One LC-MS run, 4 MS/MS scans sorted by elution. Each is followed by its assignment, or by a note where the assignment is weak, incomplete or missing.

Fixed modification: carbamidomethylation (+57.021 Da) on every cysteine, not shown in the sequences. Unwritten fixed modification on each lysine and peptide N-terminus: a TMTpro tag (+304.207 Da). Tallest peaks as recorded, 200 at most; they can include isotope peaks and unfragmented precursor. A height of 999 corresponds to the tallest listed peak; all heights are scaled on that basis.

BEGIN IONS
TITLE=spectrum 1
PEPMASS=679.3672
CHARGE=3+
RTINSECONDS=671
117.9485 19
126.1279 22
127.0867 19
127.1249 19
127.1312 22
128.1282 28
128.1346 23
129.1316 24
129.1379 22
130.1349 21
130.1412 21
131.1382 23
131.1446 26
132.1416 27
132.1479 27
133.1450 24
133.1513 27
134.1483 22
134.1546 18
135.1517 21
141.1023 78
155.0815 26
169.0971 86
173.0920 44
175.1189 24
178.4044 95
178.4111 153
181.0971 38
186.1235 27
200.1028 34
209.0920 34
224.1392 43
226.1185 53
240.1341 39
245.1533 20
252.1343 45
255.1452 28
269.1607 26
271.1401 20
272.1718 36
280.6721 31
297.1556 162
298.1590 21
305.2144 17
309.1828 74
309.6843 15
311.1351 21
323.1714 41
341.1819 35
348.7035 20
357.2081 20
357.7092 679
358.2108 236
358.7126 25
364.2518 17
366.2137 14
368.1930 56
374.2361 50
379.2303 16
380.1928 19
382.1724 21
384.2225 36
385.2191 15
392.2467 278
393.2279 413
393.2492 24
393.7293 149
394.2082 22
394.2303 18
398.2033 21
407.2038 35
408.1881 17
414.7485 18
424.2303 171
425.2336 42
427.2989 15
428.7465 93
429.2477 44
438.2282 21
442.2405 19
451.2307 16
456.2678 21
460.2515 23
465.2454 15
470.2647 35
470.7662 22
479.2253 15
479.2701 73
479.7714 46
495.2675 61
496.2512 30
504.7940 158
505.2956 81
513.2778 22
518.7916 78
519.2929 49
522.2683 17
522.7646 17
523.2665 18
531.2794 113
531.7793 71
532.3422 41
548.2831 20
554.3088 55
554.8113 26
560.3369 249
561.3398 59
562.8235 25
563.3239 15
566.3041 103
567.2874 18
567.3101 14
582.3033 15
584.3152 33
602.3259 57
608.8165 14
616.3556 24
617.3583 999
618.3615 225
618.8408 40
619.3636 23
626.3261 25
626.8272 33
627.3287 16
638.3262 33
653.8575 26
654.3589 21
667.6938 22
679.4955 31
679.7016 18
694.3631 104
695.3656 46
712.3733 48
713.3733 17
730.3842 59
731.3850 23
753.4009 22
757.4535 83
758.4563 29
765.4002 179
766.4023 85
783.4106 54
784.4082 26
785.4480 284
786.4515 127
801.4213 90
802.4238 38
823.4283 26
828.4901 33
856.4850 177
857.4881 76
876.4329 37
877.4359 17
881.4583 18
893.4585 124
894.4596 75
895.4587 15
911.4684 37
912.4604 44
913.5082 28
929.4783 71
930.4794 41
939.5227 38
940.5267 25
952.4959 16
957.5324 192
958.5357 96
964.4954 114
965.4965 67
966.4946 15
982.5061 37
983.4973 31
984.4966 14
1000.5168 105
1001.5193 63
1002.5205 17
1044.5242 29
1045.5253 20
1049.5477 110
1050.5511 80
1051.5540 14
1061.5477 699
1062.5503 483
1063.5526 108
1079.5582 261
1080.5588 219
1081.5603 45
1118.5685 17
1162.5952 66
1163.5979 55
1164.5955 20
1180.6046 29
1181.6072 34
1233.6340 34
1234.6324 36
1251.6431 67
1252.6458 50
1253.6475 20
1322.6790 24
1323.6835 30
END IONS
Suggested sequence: unidentified

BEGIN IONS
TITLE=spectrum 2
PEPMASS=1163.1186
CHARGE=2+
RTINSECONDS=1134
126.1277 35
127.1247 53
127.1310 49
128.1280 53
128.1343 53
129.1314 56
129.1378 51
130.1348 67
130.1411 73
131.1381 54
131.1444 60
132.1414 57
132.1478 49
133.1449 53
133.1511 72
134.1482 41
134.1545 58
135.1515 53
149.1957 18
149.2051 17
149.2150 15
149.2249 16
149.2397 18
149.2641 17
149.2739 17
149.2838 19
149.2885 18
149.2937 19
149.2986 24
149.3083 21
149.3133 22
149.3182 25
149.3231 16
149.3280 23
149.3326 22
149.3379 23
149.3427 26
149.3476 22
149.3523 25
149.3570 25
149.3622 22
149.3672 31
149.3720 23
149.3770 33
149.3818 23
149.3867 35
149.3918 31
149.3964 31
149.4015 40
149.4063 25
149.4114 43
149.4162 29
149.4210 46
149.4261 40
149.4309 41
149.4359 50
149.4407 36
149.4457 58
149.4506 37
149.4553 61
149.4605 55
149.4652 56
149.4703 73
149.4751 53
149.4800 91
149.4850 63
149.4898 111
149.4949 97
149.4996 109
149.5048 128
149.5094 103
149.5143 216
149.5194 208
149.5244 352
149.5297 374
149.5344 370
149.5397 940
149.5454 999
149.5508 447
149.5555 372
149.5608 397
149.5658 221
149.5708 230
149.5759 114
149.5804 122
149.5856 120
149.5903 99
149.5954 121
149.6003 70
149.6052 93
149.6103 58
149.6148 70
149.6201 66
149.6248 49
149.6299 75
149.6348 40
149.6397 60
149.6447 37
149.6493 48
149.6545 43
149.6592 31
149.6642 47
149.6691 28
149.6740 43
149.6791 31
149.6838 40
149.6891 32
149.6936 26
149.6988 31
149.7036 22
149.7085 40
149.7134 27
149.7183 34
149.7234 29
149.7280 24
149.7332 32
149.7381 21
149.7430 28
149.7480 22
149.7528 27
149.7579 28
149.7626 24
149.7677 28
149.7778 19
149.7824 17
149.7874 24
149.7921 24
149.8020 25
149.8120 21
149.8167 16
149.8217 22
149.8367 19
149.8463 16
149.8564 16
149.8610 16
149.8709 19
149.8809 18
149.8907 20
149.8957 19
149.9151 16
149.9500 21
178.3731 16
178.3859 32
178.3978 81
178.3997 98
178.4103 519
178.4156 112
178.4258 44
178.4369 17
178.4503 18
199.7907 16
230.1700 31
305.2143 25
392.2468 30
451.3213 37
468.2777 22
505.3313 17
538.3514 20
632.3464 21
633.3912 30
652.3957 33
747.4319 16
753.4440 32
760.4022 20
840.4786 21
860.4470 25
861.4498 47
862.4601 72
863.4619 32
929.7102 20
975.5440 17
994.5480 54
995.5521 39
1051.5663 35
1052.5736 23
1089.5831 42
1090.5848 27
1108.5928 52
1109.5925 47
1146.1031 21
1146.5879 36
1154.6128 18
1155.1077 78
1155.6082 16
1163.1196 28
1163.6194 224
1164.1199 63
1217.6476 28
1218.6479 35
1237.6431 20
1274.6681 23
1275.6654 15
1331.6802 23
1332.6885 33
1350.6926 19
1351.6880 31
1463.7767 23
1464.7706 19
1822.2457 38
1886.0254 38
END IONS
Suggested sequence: SLQNDLNQGGPGSTNSK [90%]
Fragment assignments: 126.1277 -> reporter ion; 127.1247 -> reporter ion; 127.1310 -> reporter ion; 128.1280 -> reporter ion; 128.1343 -> reporter ion; 129.1314 -> reporter ion; 129.1378 -> reporter ion; 130.1348 -> reporter ion; 130.1411 -> reporter ion; 131.1381 -> reporter ion; 131.1444 -> reporter ion; 132.1414 -> reporter ion; 132.1478 -> reporter ion; 133.1449 -> reporter ion; 133.1511 -> reporter ion; 134.1482 -> reporter ion; 134.1545 -> reporter ion; 135.1515 -> reporter ion; 305.2143 -> tag ion; 392.2468 -> b1; 451.3213 -> y1; 505.3313 -> b2; 538.3514 -> y2; 633.3912 -> b3; 652.3957 -> y3; 747.4319 -> b4; 753.4440 -> y4; 840.4786 -> y5; 862.4601 -> b5; 863.4619 -> b5 13C; 975.5440 -> b6; 994.5480 -> y7; 995.5521 -> y7 13C; 1051.5663 -> y8; 1052.5736 -> y8 13C; 1089.5831 -> b7; 1090.5848 -> b7 13C; 1108.5928 -> y9; 1109.5925 -> y9 13C; 1154.6128 -> prec-NH3²⁺; 1163.1196 -> prec²⁺; 1217.6476 -> b8; 1218.6479 -> y10-H2O; 1274.6681 -> b9; 1275.6654 -> b9 13C; 1331.6802 -> b10; 1332.6885 -> y11-H2O; 1350.6926 -> y11; 1351.6880 -> y11 13C; 1463.7767 -> y12; 1464.7706 -> y12 13C

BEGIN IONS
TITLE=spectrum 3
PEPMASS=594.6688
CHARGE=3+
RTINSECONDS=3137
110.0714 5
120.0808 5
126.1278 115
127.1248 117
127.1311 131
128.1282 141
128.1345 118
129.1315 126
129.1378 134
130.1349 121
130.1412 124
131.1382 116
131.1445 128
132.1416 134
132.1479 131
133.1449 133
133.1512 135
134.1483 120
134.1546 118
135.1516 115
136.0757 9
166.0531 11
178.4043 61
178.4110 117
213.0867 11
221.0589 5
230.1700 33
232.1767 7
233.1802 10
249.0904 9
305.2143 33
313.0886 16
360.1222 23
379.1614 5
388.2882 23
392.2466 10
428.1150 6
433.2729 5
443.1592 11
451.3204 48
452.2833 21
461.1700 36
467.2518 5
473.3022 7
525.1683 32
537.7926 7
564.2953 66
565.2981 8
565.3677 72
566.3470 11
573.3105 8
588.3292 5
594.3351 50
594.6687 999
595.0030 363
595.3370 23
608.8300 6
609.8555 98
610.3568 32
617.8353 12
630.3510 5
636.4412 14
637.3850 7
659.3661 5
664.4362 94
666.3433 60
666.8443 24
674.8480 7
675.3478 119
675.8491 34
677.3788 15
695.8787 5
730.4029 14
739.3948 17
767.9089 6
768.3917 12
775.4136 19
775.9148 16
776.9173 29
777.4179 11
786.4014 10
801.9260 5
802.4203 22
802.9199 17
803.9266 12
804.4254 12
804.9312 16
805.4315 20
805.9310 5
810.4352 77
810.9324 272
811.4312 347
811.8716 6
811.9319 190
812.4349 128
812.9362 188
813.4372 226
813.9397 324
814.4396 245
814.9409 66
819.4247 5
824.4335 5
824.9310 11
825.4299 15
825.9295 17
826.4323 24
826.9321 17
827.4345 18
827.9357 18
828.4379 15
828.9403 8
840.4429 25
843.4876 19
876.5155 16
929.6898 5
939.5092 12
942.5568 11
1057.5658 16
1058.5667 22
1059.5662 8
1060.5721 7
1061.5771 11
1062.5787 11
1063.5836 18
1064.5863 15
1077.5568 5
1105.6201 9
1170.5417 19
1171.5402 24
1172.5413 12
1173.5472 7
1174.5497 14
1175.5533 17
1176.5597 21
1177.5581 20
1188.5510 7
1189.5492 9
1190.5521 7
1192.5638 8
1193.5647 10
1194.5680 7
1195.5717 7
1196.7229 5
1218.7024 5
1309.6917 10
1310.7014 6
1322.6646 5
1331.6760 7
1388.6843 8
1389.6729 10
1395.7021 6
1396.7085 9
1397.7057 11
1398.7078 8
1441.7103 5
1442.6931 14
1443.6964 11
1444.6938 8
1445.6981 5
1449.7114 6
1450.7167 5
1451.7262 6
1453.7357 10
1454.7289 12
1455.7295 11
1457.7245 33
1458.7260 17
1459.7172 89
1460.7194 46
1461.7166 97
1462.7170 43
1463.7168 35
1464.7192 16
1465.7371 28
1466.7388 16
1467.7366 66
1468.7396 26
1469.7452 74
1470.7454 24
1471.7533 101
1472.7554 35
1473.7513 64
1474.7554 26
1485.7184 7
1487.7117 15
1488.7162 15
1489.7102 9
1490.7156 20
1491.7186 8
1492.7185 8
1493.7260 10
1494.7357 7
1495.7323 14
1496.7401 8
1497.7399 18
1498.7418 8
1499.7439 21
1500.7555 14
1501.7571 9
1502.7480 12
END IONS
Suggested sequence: unidentified

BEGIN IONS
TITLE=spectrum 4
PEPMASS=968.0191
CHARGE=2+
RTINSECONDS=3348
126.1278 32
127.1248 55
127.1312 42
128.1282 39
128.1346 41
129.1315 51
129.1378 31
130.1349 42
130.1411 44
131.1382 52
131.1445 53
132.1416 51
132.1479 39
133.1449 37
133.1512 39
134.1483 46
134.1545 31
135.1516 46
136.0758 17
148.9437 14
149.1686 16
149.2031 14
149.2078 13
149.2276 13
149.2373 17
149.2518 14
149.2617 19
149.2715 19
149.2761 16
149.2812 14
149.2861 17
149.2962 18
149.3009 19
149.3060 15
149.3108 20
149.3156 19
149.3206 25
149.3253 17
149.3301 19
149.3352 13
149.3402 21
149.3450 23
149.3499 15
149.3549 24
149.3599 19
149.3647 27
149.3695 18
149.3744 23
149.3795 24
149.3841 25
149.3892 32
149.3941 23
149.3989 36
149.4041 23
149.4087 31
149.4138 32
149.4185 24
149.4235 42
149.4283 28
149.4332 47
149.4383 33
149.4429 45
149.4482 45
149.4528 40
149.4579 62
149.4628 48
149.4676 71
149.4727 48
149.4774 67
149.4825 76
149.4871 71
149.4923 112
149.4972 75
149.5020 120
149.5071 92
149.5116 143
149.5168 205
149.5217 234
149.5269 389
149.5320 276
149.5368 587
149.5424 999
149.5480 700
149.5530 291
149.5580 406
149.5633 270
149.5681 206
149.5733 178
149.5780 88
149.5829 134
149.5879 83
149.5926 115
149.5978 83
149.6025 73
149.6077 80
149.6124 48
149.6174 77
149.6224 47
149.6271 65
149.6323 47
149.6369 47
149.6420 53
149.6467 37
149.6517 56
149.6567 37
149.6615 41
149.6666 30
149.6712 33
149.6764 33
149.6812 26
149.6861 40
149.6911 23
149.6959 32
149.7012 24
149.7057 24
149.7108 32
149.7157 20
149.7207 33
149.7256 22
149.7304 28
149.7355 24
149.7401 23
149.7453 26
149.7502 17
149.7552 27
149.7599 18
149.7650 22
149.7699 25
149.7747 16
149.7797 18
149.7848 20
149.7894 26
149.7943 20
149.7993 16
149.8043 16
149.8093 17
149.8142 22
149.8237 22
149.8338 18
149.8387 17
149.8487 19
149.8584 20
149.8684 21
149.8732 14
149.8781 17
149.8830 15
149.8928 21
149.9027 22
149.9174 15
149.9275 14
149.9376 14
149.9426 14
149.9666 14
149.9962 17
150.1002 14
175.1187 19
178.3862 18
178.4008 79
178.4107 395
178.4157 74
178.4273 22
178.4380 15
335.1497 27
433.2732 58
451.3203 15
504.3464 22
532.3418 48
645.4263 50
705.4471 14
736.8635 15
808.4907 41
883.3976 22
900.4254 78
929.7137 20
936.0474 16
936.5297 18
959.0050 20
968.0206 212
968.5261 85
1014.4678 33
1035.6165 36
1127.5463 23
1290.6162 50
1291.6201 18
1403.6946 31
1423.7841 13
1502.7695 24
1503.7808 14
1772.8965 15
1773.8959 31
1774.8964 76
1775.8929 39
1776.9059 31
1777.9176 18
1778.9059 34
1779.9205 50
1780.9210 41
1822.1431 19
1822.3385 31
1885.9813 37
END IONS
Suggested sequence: QVIYLNPPIEECR [70%]
Fragment assignments: 126.1278 -> reporter ion; 127.1248 -> reporter ion; 127.1312 -> reporter ion; 128.1282 -> reporter ion; 128.1346 -> reporter ion; 129.1315 -> reporter ion; 129.1378 -> reporter ion; 130.1349 -> reporter ion; 130.1411 -> reporter ion; 131.1382 -> reporter ion; 131.1445 -> reporter ion; 132.1416 -> reporter ion; 132.1479 -> reporter ion; 133.1449 -> reporter ion; 133.1512 -> reporter ion; 134.1483 -> reporter ion; 134.1545 -> reporter ion; 135.1516 -> reporter ion; 136.0758 -> imm Y; 175.1187 -> y1; 335.1497 -> y2; 433.2732 -> b1; 504.3464 -> a2; 532.3418 -> b2; 645.4263 -> b3; 808.4907 -> b4; 883.3976 -> y7-NH3; 900.4254 -> y7; 968.0206 -> prec²⁺; 968.5261 -> prec²⁺ 13C; 1014.4678 -> y8; 1035.6165 -> b6; 1127.5463 -> y9; 1290.6162 -> y10; 1291.6201 -> y10 13C; 1403.6946 -> y11; 1502.7695 -> y12; 1503.7808 -> y12 13C

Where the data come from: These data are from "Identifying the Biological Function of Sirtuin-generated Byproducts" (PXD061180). The analysed material came from Homo sapiens. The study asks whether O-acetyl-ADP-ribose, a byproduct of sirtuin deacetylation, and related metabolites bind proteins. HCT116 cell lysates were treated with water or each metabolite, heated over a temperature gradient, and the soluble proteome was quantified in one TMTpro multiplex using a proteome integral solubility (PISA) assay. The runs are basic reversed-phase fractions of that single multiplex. Sample details: strain: HCT116; material: cell lysate; extract: soluble fraction after 48-58 °C heat gradient; multiplexed treatments: water control, O-acetyl-ADP-ribose, ADP-ribose, nicotinamide, NAD, AMP (1 mM each). The enzyme used for digestion was trypsin. Instrument: Orbitrap Fusion Lumos, HCD.